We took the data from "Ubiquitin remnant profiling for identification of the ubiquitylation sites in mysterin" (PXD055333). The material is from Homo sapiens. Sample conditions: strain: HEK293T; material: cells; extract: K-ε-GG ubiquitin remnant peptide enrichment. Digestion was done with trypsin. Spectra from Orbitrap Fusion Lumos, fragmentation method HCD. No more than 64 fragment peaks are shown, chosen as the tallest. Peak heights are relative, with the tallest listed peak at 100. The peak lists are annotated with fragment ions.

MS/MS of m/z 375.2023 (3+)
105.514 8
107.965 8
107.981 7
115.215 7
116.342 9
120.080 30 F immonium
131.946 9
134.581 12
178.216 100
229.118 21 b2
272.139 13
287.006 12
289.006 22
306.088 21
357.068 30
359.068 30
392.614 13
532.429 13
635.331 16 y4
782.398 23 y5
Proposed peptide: VELFSK[GG]MR
Conf.: 0.90
Other possibilities: none
Molecular formula: C49H82N14O14S
Bond coverage: 3 of 7
Precursor neutral mass: 1122.585 Da